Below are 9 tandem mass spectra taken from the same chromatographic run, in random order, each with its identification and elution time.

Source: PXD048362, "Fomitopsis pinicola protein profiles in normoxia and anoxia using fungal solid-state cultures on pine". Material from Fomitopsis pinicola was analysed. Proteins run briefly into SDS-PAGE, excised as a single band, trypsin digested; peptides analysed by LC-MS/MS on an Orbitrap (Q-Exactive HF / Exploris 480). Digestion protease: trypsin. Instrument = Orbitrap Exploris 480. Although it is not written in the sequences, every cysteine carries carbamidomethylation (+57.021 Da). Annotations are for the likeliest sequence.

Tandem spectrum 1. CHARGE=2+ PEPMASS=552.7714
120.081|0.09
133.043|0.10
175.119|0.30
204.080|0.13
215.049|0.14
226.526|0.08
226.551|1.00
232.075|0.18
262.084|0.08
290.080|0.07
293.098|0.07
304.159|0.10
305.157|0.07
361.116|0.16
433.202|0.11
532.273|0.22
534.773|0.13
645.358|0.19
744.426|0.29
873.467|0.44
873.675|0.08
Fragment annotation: 175.119 = y_1 +R, 304.159 = y_2 +E, 433.202 = y_3 +E, 532.273 = y_4 +V, 645.358 = y_5 +I, 744.426 = y_6 +V, 873.467 = y_7 +E, 232.075 = b_2 +AC, 361.116 = b_3 +E, 204.080 = a_2, 262.084 = internal-CE-CO, 290.080 = internal-CE, 133.043 = imm(C(cam))
Rank 1: ACEVIVEER, probability 99%
Retention time: 26.0 min

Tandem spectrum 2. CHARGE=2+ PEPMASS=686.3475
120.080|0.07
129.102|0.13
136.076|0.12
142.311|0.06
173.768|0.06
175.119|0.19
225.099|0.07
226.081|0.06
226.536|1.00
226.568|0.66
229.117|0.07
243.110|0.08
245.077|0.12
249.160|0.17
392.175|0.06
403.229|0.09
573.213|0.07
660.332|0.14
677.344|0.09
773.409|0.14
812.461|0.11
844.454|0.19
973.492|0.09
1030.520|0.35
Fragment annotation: 175.119 = y_1 +R, 403.229 = y_3 +ID, 660.332 = y_6 +AAD, 773.409 = y_7 +I, 844.454 = y_8 +A, 973.492 = y_9 +E, 1030.520 = y_10 +G, 243.110 = b_2 +QN, 225.099 = b_2-H2O, 226.081 = b_2-NH3, 677.344 = parent-H2O++
Rank 1: QNVGEAIAADIDR, probability 99%
Retention time: 57.0 min

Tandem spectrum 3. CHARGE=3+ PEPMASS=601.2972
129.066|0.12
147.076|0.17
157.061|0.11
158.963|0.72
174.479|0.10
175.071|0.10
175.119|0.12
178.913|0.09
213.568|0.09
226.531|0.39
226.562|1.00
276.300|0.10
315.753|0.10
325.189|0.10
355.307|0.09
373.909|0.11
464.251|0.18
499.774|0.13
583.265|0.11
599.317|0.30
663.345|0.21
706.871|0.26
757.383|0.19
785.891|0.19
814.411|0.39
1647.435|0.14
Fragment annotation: 175.119 = y_1 +R, 464.251 = y_8++, 499.774 = y_9++ +A, 599.317 = y_11++ +AQ, 663.345 = y_12++ +Q, 706.871 = y_13++ +S, 757.383 = y_14++ +T, 785.891 = y_15++ +G, 814.411 = y_16++ +G, 175.071 = b_2 +SS, 157.061 = b_2-H2O, 147.076 = a_2
Rank 1: SSGGTSQAQAPLPDSSRR, probability 99%
Retention time: 16.8 min

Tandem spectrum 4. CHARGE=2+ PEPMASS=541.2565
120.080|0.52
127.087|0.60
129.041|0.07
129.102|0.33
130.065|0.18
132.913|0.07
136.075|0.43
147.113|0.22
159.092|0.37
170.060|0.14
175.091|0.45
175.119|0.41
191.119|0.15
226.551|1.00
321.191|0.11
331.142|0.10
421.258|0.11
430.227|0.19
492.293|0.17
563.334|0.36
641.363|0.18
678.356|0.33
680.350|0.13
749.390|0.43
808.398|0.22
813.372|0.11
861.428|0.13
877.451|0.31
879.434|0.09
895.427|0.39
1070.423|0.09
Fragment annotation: 175.119 = y_1 +R, 808.398 = y_7, 895.427 = y_8 +S, 331.142 = b_3 +WSG, 136.075 = imm(Y), 159.092 = imm(W)
Rank 1: WSGANYIDR, probability 99%
Probable co-eluting peptide: AMQADAAVFR, charge 2, m/z 540.27; its peaks: 421.258 = y_3, 492.293 = y_4, 563.334 = y_5, 678.356 = y_6, 877.451 = y_8
Retention time: 39.0 min

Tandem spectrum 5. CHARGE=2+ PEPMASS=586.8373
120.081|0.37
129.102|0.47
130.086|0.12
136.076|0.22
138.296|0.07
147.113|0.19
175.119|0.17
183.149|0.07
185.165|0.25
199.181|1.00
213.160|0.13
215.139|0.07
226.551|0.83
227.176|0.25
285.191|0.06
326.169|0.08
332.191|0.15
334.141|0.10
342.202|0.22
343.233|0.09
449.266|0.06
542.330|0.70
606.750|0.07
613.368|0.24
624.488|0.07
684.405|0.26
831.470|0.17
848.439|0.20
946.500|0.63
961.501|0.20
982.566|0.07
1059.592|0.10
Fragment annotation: 147.113 = y_1 +K, 332.191 = y_3 +GQ, 542.330 = y_5 +PL, 613.368 = y_6 +A, 684.405 = y_7 +A, 831.470 = y_8 +F, 946.500 = y_9 +D, 1059.592 = y_10 +I, 227.176 = b_2 +II, 342.202 = b_3 +D, 129.102 = y_1-H2O, 130.086 = y_1-NH3, 199.181 = a_2, 334.141 = internal-DFA, 120.081 = imm(F)
Rank 1: IIDFAAPLGQK, probability 99%
Retention time: 66.3 min

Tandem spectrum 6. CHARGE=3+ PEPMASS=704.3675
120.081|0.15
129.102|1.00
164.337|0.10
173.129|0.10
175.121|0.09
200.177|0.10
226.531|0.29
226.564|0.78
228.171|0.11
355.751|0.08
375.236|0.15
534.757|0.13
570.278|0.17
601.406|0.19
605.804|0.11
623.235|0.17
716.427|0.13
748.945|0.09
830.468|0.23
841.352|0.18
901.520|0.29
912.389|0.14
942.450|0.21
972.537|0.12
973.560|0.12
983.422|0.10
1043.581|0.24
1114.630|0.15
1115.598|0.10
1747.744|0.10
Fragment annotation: 175.121 = y_1 +R, 375.236 = y_3 +SI, 601.406 = y_5 +LI, 716.427 = y_6 +D, 830.468 = y_7 +N, 901.520 = y_8 +A, 972.537 = y_9 +A, 1043.581 = y_10 +A, 1114.630 = y_11 +A, 942.450 = y_18++, 228.171 = b_2 +KV, 534.757 = b_10++, 570.278 = b_11++ +A, 605.804 = b_12++ +A, 200.177 = a_2, 120.081 = imm(F)
Rank 1: KVPDSHADFAAAANDLISIR, probability 99%
Retention time: 66.5 min

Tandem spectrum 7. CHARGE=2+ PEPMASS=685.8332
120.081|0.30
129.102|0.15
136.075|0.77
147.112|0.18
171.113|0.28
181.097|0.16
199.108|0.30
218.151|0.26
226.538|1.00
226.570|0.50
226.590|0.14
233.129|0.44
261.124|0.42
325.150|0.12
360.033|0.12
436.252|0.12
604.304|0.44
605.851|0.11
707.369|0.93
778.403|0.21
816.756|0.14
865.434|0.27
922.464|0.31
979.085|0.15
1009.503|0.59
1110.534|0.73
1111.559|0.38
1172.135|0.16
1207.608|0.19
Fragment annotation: 147.112 = y_1 +K, 218.151 = y_2 +A, 436.252 = y_4 +FA, 707.369 = y_7 +PSS, 778.403 = y_8 +A, 865.434 = y_9 +S, 922.464 = y_10 +G, 1009.503 = y_11 +S, 1110.534 = y_12 +T, 1207.608 = y_13 +P, 604.304 = y_13++, 261.124 = b_2 +YP, 129.102 = y_1-H2O, 233.129 = a_2, 171.113 = internal-PT-CO, 181.097 = internal-PT-H2O, 199.108 = internal-PT, 120.081 = imm(F), 136.075 = imm(Y)
Rank 1: YPTSGSAPSSFAAK, probability 99%
Retention time: 30.4 min

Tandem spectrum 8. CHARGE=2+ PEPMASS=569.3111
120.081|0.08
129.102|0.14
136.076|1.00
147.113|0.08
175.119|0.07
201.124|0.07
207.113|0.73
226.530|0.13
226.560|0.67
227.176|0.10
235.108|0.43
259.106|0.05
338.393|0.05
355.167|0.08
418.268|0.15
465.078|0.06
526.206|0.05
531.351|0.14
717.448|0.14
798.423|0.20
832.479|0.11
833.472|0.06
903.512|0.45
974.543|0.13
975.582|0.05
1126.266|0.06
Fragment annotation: 147.113 = y_1 +K, 418.268 = y_4 +GTL, 531.351 = y_5 +I, 717.448 = y_7 +SV, 832.479 = y_8 +D, 903.512 = y_9 +A, 974.543 = y_10 +A, 235.108 = b_2 +YA, 129.102 = y_1-H2O, 207.113 = a_2, 136.076 = imm(Y)
Rank 1: YAADSVIGTLK, probability 99%
Retention time: 52.0 min

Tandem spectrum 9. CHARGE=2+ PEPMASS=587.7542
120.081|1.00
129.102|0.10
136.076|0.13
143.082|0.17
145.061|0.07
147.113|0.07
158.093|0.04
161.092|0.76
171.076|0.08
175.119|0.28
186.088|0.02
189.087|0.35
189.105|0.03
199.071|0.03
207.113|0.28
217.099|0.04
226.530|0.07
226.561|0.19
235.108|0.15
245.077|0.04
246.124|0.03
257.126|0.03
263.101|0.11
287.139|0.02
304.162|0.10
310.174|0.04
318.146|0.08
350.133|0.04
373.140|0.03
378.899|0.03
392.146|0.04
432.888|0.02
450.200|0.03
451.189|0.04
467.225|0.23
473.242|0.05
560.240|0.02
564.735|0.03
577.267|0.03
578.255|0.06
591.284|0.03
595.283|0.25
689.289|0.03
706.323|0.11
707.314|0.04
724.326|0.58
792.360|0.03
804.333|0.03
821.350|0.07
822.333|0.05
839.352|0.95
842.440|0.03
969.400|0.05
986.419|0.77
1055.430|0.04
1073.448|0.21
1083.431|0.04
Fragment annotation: 175.119 = y_1 +R, 304.162 = y_2 +E, 467.225 = y_3 +Y, 595.283 = y_4 +Q, 724.326 = y_5 +E, 839.352 = y_6 +D, 986.419 = y_7 +F, 1073.448 = y_8 +S, 189.087 = b_2 +TS, 158.093 = y_1-NH3, 287.139 = y_2-NH3, 450.200 = y_3-NH3, 577.267 = y_4-H2O, 578.255 = y_4-NH3, 821.350 = y_6-H2O, 822.333 = y_6-NH3, 969.400 = y_7-NH3, 171.076 = b_2-H2O, 318.146 = b_3-H2O, 161.092 = a_2, 207.113 = internal-SF-CO, 235.108 = internal-SF, 245.077 = internal-DE, 263.101 = internal-FD, 350.133 = internal-SFD, 392.146 = internal-FDE, 120.081 = imm(F), 136.076 = imm(Y)
Rank 1: TSFDEQYER, probability 99%
Probable co-eluting peptide: KGQGGYNSEANAIYYK, charge 3, m/z 588.28; its peaks: 147.113 = y_1, 310.174 = y_2, 473.242 = y_3, 591.284 = b_6, 792.360 = b_8, 842.440 = y_7
Retention time: 26.3 min